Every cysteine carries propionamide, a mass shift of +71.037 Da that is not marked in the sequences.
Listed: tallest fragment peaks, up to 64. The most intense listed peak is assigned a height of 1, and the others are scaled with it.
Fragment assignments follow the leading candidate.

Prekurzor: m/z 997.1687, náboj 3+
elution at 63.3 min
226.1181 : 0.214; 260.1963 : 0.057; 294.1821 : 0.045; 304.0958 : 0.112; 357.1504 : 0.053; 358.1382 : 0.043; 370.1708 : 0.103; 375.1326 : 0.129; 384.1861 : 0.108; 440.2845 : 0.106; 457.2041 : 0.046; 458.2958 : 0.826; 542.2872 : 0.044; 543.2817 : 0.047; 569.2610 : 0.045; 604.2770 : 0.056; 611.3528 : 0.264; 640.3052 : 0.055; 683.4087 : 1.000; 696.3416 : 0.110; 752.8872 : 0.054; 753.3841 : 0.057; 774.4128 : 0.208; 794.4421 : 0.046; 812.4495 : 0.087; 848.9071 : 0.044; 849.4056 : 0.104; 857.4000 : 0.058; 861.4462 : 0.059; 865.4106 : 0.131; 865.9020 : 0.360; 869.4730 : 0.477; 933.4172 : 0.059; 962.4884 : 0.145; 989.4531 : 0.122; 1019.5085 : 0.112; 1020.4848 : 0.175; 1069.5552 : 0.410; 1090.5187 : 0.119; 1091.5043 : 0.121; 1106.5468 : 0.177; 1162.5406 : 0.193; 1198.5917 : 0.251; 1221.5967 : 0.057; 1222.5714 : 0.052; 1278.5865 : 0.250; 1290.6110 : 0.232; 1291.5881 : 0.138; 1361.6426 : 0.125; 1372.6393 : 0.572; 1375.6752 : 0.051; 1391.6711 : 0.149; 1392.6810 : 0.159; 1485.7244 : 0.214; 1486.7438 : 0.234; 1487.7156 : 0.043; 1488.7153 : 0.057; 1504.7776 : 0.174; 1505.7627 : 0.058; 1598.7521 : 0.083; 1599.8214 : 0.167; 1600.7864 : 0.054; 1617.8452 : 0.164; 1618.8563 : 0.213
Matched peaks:
260.1963,y2
458.2958,y4
683.4087,y6
812.4495,y7
869.4730,y8
1069.5552,y10
1198.5917,y11
1372.6393,y12
1485.7244,y13
611.3528,b6
774.4128,b7
861.4462,b8
962.4884,b9
1019.5085,b10
1106.5468,b11
1278.5865,b13
1391.6711,b14
696.3416,b14^2
1504.7776,b15
752.8872,b15^2
1617.8452,b16
440.2845,y4-H2O
794.4421,y7-H2O
1486.7438,b15-H2O
1599.8214,b16-H2O
226.1181,int. PQ
304.0958,int. CE
375.1326,int. CEA
384.1861,int. PQSA
753.3841,b15^2 13C
1392.6810,b14 13C
1618.8563,b16 13C
Sequence: KPQSAVYSTGSN[Deamidated]GILLCEAEGEPQPTIK 95%
Modifications: deamidation on N12
Error: +3.1 ppm
Backbone bonds with an ion: 17 of 27
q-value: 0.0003
Protein match: Neural cell adhesion molecule L1-like protein (CHL1, O00533)
Protein positions: 336-363
Organism: Homo sapiens
Observed mass: 2988.484 Da
Stretches of unproven order: K1-V6, N12-G13, A19-E20, P23-Q24, P25-T26, I27-K28

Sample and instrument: Sample: Homo sapiens. Conditions of this sample: material: brain tissue, Brodmann area 39; extract: sarkosyl-insoluble fraction; clinical group: Pick's disease. Digestion protease: trypsin. The fragmentation method was HCD, and the measurements were made on Q Exactive HF.